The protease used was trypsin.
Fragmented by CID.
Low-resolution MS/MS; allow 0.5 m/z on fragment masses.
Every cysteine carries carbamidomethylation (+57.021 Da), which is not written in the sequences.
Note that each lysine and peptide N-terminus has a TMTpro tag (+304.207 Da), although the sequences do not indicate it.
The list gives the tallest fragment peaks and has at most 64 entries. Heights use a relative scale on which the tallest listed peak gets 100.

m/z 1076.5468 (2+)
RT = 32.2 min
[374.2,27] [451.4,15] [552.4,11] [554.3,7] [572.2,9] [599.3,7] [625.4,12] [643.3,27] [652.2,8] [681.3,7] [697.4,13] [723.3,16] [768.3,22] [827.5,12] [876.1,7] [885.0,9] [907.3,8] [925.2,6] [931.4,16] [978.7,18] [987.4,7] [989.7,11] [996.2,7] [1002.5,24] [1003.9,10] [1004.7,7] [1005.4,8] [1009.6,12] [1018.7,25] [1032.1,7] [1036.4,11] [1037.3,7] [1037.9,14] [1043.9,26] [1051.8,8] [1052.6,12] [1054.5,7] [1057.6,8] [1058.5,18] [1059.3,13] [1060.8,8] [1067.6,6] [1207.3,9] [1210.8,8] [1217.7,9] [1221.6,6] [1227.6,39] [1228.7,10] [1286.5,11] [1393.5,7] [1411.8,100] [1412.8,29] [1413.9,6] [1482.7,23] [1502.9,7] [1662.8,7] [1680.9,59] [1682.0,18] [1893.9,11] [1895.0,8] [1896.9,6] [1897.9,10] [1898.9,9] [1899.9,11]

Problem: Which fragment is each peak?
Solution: {"y10": 1411.8, "y13": 1680.9, "y8": 1227.6, "y10 isotope": 1412.8, "b4-98": 643.3, "y6": 1002.5, "y11": 1482.7, "y4": 768.3, "y13 isotope": 1682.0, "b4-18": 723.3, "y5": 931.4, "y1": 451.4, "y10-18^2+": 697.4, "b8-98": 1052.6, "b6-98": 827.5, "y2": 552.4, "y8 isotope": 1228.7, "b3-98": 572.2, "b3-18": 652.2, "y13-18": 1662.8, "y3": 681.3, "precursor-18^2+": 1067.6, "b9": 1221.6}

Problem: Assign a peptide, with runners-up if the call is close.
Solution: {"S[Phospho]PTAPSPQAYSETK": "99%"}